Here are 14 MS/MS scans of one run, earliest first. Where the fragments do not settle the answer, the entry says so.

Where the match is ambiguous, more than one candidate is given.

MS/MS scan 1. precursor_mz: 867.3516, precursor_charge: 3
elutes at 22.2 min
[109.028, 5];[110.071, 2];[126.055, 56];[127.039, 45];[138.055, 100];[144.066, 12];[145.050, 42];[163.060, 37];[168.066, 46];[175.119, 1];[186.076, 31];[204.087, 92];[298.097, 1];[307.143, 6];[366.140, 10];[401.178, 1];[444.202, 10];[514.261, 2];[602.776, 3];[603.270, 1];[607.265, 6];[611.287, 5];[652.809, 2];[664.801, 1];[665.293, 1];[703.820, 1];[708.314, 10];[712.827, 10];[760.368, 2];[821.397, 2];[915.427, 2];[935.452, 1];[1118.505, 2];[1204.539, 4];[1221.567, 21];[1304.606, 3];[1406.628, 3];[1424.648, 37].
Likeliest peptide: ASQN(+1378.48)ITYHC(+57.02)K (90%)
Intensity explained: 66%; Observed mass: 2599.033 Da; Order not fixed by the main ion series: A1-N4, C9-K10
Fragment annotation: 307.143 = y2 | 444.202 = y3 | 607.265 = y4 | 708.314 = y5 | 821.397 = y6 | 401.178 = b4 | 514.261 = b5 | 915.427 = b8 | 760.368 = b7-H2O | 138.055 = ox HexNAc fragment | 144.066 = ox HexNAc fragment | 168.066 = ox HexNAc-2H2O | 186.076 = ox HexNAc-H2O | 204.087 = ox HexNAc | 366.140 = ox HexHexNAc | 611.287 = Y0^2 | 712.827 = Y1^2 | 1221.567 = Y0 | 1424.648 = Y1 | 298.097 = internal-HC(+57.02) | 110.071 = imm(H)

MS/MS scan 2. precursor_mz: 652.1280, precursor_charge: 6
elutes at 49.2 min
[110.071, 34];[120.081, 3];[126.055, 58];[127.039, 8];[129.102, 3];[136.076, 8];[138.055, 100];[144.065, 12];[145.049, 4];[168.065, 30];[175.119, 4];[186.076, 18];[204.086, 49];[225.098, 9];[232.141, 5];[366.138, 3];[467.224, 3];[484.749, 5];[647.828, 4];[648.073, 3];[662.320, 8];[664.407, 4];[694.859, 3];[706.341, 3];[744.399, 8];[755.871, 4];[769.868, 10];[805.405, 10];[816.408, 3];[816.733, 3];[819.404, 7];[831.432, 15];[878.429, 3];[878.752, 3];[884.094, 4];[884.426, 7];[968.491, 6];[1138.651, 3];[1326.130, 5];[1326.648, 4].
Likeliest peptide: HSIEHFNN(+1460.53)NTDHSHLFTLRK (90%)
Intensity explained: 60%; Observed mass: 3906.724 Da; Order not fixed by the main ion series: H1-S2, I3-E4, H5-D11, H12-L15, F16-K20
Fragment annotation: 664.407 = y5 | 1138.651 = y9 | 225.098 = b2 | 467.224 = b4 | 129.102 = y1-H2O | 138.055 = ox HexNAc fragment | 144.065 = ox HexNAc fragment | 168.065 = ox HexNAc-2H2O | 186.076 = ox HexNAc-H2O | 204.086 = ox HexNAc | 366.138 = ox HexHexNAc | 816.408 = Y0^3 | 884.094 = Y1^3 | 110.071 = imm(H) | 120.081 = imm(F) | 884.426 = Y1^3 13C

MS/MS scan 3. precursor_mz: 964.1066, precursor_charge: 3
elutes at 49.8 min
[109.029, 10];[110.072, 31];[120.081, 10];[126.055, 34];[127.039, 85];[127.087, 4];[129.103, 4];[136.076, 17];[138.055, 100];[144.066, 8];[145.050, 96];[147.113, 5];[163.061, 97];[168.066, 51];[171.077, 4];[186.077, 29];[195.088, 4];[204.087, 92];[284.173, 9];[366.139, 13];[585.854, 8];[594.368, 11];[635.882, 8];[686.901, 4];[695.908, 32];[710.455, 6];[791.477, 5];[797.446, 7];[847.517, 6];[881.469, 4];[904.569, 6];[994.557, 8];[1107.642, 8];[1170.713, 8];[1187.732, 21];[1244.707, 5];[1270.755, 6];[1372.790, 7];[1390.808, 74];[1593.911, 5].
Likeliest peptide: LLN(+1702.58)HSLLLHK (90%)
Intensity explained: 55%; Observed mass: 2889.298 Da; Order not fixed by the main ion series: L1-N3, S5-L7
Fragment annotation: 147.113 = y1 | 284.173 = y2 | 710.455 = y6 | 847.517 = y7 | 791.477 = b7 | 904.569 = b8 | 129.103 = y1-H2O | 138.055 = ox HexNAc fragment | 144.066 = ox HexNAc fragment | 168.066 = ox HexNAc-2H2O | 186.077 = ox HexNAc-H2O | 204.087 = ox HexNAc | 366.139 = ox HexHexNAc | 594.368 = Y0^2 | 695.908 = Y1^2 | 797.446 = Y2^2 | 1187.732 = Y0 | 1390.808 = Y1 | 1593.911 = Y2 | 110.072 = imm(H)

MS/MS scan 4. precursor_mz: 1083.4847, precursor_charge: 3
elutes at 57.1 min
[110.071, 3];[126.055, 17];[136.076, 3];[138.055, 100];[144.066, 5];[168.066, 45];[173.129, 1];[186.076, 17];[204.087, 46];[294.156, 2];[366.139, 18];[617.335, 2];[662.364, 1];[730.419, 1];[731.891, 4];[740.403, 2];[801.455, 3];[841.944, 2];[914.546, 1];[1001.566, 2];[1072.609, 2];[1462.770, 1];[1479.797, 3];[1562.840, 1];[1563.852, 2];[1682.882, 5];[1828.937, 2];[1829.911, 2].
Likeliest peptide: GVHN(+1768.64)ASLALSANIGR (90%)
Intensity explained: 89%; Observed mass: 3247.432 Da; Order not fixed by the main ion series: G1-V2, S10-R15
Fragment annotation: 617.335 = y6 | 730.419 = y7 | 801.455 = y8 | 914.546 = y9 | 1001.566 = y10 | 1072.609 = y11 | 662.364 = y13^2 | 294.156 = b3 | 138.055 = ox HexNAc fragment | 144.066 = ox HexNAc fragment | 168.066 = ox HexNAc-2H2O | 186.076 = ox HexNAc-H2O | 204.087 = ox HexNAc | 366.139 = ox HexHexNAc | 740.403 = Y0^2 | 841.944 = Y1^2 | 1479.797 = Y0 | 1682.882 = Y1 | 1828.937 = Y1+Fuc | 110.071 = imm(H)

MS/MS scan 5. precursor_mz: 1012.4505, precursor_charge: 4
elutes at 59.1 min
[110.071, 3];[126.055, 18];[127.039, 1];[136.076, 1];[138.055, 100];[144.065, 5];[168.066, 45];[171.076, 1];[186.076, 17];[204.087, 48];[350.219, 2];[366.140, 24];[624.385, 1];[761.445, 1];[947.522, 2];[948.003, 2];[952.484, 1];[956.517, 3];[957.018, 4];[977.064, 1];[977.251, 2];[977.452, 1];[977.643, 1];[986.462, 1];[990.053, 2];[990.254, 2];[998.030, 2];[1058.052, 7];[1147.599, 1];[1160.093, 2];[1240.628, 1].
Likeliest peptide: VLHNSTLAEWHGLAHVK carrying about 2134 Da of N-glycan of unsettled composition, taking the precursor as the M+1 isotope peak (90%)
Observed mass: 4045.773 Da
Fragment annotation: 624.385 = y6 | 761.445 = y7 | 947.522 = y8 | 1147.599 = y10 | 350.219 = b3 | 138.055 = ox HexNAc fragment | 144.065 = ox HexNAc fragment | 168.066 = ox HexNAc-2H2O | 186.076 = ox HexNAc-H2O | 204.087 = ox HexNAc | 366.140 = ox HexHexNAc | 956.517 = Y0^2 | 1058.052 = Y1^2 | 1240.628 = Y3^2 | 110.071 = imm(H) | 957.018 = Y0^2 13C

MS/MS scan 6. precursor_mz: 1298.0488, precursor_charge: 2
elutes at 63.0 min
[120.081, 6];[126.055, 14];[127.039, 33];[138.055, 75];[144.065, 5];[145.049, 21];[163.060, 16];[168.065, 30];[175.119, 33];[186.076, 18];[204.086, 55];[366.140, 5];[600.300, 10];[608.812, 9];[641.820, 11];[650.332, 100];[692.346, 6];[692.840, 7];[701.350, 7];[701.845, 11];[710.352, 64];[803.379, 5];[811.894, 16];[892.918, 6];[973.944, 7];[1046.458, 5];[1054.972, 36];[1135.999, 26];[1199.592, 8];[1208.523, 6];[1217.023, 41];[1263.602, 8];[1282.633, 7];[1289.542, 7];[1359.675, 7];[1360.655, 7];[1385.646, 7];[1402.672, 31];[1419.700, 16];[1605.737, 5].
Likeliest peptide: none found
Observed mass: 2594.083 Da

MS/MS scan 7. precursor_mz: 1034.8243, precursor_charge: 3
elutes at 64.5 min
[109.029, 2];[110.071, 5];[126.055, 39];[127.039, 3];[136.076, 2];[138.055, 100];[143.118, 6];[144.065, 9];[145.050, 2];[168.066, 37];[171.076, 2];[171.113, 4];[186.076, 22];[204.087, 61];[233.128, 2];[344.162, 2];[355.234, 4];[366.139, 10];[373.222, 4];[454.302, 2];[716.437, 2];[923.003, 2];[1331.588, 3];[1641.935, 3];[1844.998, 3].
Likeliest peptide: LLQVVYLHSNN(+1460.53)ITK (90%)
Intensity explained: 79%; Observed mass: 3101.451 Da; Order not fixed by the main ion series: L1-Q3, V5-Y6, L7-K14
Fragment annotation: 355.234 = b3 | 454.302 = b4 | 716.437 = b6 | 138.055 = ox HexNAc fragment | 144.065 = ox HexNAc fragment | 168.066 = ox HexNAc-2H2O | 186.076 = ox HexNAc-H2O | 204.087 = ox HexNAc | 366.139 = ox HexHexNAc | 923.003 = Y1^2 | 1641.935 = Y0 | 1844.998 = Y1 | 110.071 = imm(H) | 136.076 = imm(Y)

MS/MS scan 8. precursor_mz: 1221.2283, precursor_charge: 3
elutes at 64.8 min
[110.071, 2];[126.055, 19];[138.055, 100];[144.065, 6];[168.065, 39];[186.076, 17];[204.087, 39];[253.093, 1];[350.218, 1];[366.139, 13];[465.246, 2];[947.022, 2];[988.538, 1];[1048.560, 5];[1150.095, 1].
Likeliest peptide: not identified
Observed mass: 3660.663 Da

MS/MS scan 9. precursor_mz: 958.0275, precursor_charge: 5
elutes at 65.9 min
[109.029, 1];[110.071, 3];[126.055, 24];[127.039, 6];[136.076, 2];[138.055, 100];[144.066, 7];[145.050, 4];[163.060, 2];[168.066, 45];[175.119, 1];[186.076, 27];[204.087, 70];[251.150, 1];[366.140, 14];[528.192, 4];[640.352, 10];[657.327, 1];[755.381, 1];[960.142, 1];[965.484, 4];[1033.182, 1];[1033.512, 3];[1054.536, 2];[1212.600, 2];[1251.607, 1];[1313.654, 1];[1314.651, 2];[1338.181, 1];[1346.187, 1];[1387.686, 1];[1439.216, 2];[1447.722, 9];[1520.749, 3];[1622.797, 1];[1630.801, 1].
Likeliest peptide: LHSLRN(+2092.75)ATEGLWTGTGLEDHGLASR selected as M+2 (90%)
Intensity explained: 87%; Observed mass: 4785.101 Da (M+2 peak); Order not fixed by the main ion series: L1-H2, S3-W12, G14-T15, G16-E18, H20-S24
Fragment annotation: 175.119 = y1 | 640.352 = y6 | 755.381 = y7 | 1054.536 = y10 | 1212.600 = y12 | 1313.654 = y13 | 657.327 = y13^2 | 251.150 = b2 | 138.055 = ox HexNAc fragment | 144.066 = ox HexNAc fragment | 168.066 = ox HexNAc-2H2O | 186.076 = ox HexNAc-H2O | 204.087 = ox HexNAc | 366.140 = ox HexHexNAc | 528.192 = ox Hex2HexNAc | 965.484 = Y1^3 | 1033.182 = Y2^3 | 1346.187 = Y0^2 | 1447.722 = Y1^2 | 1520.749 = Y1+Fuc^2 | 110.071 = imm(H) | 1033.512 = Y2^3 13C | 1314.651 = y13 13C

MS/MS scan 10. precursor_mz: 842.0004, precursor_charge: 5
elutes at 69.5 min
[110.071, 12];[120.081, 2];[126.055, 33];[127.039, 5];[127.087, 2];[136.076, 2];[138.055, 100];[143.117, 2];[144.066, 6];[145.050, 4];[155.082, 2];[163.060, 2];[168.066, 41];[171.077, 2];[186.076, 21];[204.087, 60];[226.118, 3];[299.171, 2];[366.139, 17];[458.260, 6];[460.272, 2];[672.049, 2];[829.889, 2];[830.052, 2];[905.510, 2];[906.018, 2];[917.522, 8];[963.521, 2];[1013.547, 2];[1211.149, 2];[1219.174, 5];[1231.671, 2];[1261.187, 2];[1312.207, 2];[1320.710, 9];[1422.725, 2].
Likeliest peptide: ALNLTDGSALLHWKPPHKPVDK, glycosylated (about 1769 Da of glycan, composition uncertain) (90%)
Observed mass: 4204.966 Da
Fragment annotation: 458.260 = y4 | 917.522 = y8 | 905.510 = y16^2 | 1013.547 = y18^2 | 299.171 = b3 | 138.055 = ox HexNAc fragment | 144.066 = ox HexNAc fragment | 168.066 = ox HexNAc-2H2O | 186.076 = ox HexNAc-H2O | 204.087 = ox HexNAc | 366.139 = ox HexHexNAc | 1219.174 = Y0^2 | 1320.710 = Y1^2 | 110.071 = imm(H) | 906.018 = y16^2 13C

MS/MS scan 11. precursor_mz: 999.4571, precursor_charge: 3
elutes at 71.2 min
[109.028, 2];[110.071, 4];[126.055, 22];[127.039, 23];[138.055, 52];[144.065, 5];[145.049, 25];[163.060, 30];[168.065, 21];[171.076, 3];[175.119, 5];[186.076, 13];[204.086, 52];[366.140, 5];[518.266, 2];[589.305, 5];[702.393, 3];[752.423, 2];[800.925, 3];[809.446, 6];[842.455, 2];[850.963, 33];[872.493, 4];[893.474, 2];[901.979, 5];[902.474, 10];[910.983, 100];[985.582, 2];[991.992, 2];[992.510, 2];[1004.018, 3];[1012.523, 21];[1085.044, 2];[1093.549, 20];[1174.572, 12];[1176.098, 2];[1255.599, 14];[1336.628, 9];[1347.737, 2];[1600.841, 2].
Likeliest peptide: N(+1378.48)RTNFLGLLATNQR (90%)
Intensity explained: 65%; Observed mass: 2995.349 Da; Order not fixed by the main ion series: T3-F5, G7-L8, T11-Q13
Fragment annotation: 175.119 = y1 | 518.266 = y4 | 589.305 = y5 | 702.393 = y6 | 872.493 = y8 | 985.582 = y9 | 1347.737 = y12 | 752.423 = y13^2 | 138.055 = ox HexNAc fragment | 144.065 = ox HexNAc fragment | 168.065 = ox HexNAc-2H2O | 186.076 = ox HexNAc-H2O | 204.086 = ox HexNAc | 366.140 = ox HexHexNAc | 809.446 = Y0^2 | 910.983 = Y1^2 | 1012.523 = Y2^2 | 1093.549 = Y3^2 | 1174.572 = Y4^2 | 1255.599 = Y5^2

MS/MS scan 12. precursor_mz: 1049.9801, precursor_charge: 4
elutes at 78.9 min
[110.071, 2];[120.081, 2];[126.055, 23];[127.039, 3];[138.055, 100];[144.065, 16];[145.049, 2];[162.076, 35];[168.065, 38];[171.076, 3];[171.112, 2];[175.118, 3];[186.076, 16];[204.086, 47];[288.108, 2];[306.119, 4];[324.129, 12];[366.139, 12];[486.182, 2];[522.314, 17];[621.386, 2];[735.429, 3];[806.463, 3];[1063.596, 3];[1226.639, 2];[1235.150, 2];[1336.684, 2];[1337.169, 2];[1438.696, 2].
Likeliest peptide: LGLSFNSITVMENGSLANVPHLR, glycosylated (about 1728 Da of glycan, composition uncertain) (90%)
Observed mass: 4195.891 Da
Fragment annotation: 175.118 = y1 | 522.314 = y4 | 621.386 = y5 | 735.429 = y6 | 806.463 = y7 | 1063.596 = y10 | 171.112 = b2 | 138.055 = ox HexNAc fragment | 144.065 = ox HexNAc fragment | 168.065 = ox HexNAc-2H2O | 186.076 = ox HexNAc-H2O | 204.086 = ox HexNAc | 366.139 = ox HexHexNAc | 1235.150 = Y0^2 | 1336.684 = Y1^2 | 110.071 = imm(H) | 120.081 = imm(F)

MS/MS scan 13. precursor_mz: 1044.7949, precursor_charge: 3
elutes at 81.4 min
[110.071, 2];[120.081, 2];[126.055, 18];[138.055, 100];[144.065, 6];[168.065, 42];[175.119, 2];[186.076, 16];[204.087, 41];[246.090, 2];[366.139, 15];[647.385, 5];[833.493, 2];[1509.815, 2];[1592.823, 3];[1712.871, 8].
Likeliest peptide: MNIGN(+1622.58)FSVPVYIR (90%)
Intensity explained: 91%; Observed mass: 3131.363 Da; Order not fixed by the main ion series: M1-N2, I3-F6, S7-V8, P9-I12
Fragment annotation: 175.119 = y1 | 647.385 = y5 | 833.493 = y7 | 246.090 = b2 | 138.055 = ox HexNAc fragment | 144.065 = ox HexNAc fragment | 168.065 = ox HexNAc-2H2O | 186.076 = ox HexNAc-H2O | 204.087 = ox HexNAc | 366.139 = ox HexHexNAc | 1509.815 = Y0 | 1712.871 = Y1 | 120.081 = imm(F)

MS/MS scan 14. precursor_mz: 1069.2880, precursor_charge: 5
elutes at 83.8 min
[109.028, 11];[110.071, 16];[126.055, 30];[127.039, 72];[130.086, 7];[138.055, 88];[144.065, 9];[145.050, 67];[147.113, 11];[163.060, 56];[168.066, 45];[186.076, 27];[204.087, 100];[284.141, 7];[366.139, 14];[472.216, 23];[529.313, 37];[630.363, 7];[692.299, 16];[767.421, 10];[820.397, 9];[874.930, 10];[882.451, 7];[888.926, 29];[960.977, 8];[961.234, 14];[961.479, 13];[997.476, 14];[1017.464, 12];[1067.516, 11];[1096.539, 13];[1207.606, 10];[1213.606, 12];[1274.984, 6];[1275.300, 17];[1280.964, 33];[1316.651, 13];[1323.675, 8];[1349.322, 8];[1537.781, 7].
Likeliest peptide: no peptide assigned
Observed mass: 5341.404 Da

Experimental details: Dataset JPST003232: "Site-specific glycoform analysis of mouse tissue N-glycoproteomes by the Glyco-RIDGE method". Organism(s): Mus musculus. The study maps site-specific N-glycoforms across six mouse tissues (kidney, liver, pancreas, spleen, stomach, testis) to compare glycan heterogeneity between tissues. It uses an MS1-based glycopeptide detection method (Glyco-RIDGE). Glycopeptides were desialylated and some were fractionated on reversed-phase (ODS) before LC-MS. Conditions of this sample: material: stomach. Proteins were subjected to digestion with trypsin. The instrument in this experiment was LTQ Orbitrap Velos.